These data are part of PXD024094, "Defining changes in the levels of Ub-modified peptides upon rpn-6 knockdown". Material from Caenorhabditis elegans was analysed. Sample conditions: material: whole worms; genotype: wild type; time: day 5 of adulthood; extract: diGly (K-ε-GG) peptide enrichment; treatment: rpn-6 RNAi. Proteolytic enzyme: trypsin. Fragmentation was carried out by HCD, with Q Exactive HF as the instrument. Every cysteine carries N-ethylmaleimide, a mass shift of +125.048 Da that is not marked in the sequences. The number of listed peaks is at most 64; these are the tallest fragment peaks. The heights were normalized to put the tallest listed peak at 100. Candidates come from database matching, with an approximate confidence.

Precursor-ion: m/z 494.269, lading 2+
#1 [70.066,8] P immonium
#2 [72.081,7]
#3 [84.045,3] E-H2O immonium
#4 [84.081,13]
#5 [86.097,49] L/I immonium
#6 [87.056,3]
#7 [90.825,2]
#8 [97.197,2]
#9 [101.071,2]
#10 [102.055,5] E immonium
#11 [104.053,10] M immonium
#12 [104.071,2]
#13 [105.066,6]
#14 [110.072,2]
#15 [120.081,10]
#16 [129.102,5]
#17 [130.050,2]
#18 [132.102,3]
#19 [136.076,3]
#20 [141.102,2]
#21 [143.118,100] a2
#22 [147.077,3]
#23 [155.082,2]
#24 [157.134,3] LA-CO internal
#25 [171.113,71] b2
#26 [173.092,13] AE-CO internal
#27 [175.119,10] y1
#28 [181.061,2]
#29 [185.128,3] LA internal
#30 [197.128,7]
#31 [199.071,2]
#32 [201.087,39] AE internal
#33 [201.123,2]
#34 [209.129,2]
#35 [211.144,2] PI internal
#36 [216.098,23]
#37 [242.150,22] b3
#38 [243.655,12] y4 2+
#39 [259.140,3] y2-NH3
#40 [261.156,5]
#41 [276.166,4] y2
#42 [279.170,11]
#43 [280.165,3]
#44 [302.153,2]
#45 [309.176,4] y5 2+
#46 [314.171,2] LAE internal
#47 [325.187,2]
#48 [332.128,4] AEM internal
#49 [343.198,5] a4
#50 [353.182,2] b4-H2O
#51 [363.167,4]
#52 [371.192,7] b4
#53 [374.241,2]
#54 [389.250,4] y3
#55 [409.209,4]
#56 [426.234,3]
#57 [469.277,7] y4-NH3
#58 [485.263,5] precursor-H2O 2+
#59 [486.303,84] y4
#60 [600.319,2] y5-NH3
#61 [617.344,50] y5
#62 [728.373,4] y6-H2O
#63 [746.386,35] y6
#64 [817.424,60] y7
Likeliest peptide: GLAEMPITR 99%
Modifications: none
Elemental formula: C42H74N12O13S
Calculated mass: 986.5219 Da
Explained intensity: 82%
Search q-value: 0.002
Protein: Ubiquitin-like protease 2 (ulp-2, Q23238)
Protein positions: 869-877
Order taken from the database: G1-L2